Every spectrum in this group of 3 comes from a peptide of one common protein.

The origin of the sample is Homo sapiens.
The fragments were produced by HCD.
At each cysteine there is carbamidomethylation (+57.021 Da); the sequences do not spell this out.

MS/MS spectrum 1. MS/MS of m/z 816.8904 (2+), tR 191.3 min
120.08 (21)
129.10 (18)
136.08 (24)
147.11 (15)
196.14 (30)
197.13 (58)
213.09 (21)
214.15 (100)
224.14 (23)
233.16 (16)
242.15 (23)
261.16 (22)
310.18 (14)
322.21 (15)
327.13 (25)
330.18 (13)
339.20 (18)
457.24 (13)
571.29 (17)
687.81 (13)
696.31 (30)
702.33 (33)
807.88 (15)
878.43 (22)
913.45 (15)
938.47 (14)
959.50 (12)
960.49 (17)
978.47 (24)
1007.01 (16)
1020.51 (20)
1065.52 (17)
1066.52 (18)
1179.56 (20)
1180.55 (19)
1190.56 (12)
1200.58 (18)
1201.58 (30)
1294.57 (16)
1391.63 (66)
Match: QLPDNSYIMNFYK, near certain
Peak assignments:
  147.11 y1 +K
  310.18 y2 +Y
  457.24 y3 +F
  571.29 y4 +N
  702.33 y5 +M
  978.47 y7 +YI
  1065.52 y8 +S
  1179.56 y9 +N
  1294.57 y10 +D
  1391.63 y11 +P
  696.31 y11^2+
  242.15 b2 +QL
  339.20 b3 +P
  129.10 y1-18
  687.81 y11-17^2+
  224.14 b2-18
  214.15 a2
  807.88 precursor-18^2+
  213.09 internal PD
  327.13 internal PDN
  120.08 imm(F)
  136.08 imm(Y)
  1066.52 y8 isotope

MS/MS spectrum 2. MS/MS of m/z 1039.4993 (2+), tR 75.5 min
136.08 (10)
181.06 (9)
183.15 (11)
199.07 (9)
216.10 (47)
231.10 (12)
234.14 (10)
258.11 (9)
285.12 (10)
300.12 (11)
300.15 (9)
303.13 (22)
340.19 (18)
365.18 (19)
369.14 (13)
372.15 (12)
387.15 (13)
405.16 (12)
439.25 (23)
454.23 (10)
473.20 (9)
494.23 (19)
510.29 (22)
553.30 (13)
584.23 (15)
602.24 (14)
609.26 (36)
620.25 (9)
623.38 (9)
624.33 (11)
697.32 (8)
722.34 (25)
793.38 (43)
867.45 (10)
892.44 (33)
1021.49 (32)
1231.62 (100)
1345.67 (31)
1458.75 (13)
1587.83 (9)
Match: SQSSTELNPIEVAIDEMSK, near certain
Peak assignments:
  234.14 y2 +SK
  365.18 y3 +M
  494.23 y4 +E
  609.26 y5 +D
  722.34 y6 +I
  793.38 y7 +A
  892.44 y8 +V
  1021.49 y9 +E
  1231.62 y11 +PI
  1345.67 y12 +N
  1458.75 y13 +L
  216.10 b2 +SQ
  303.13 b3 +S
  620.25 b6 +STE
  199.07 b2-17
  285.12 b3-18
  372.15 b4-18
  473.20 b5-18
  602.24 b6-18
  231.10 internal TE
  300.15 internal EVA
  340.19 internal PIE
  405.16 internal SSTE
  439.25 internal PIEV
  454.23 internal ELNP
  510.29 internal PIEVA

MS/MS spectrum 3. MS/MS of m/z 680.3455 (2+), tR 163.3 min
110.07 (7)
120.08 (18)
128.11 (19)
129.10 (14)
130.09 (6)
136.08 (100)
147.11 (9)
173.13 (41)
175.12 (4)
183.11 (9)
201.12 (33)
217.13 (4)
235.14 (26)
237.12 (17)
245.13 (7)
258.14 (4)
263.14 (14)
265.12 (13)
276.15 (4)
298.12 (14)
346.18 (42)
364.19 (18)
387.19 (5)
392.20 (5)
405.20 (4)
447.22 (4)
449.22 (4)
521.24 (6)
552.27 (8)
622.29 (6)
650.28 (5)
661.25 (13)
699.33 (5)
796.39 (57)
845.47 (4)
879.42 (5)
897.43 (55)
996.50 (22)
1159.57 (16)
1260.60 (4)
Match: VTYVTPFFEEK, near certain
Peak assignments:
  147.11 y1 +K
  276.15 y2 +E
  405.20 y3 +E
  552.27 y4 +F
  699.33 y5 +F
  796.39 y6 +P
  897.43 y7 +T
  449.22 y7^2+
  996.50 y8 +V
  1159.57 y9 +Y
  1260.60 y10 +T
  201.12 b2 +VT
  364.19 b3 +Y
  129.10 y1-18
  130.09 y1-17
  258.14 y2-18
  387.19 y3-18
  879.42 y7-18
  622.29 y10-17^2+
  183.11 b2-18
  346.18 b3-18
  173.13 a2
  217.13 internal PF-28
  235.14 internal YV-28
  237.12 internal TY-28
  245.13 internal PF
  263.14 internal YV
  265.12 internal TY
  392.20 internal PFF
  521.24 internal PFFE
  650.28 internal PFFEE
  120.08 imm(F)
  136.08 imm(Y)

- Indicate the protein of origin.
  Dedicator of cytokinesis protein 10 (DOCK10, Q96BY6).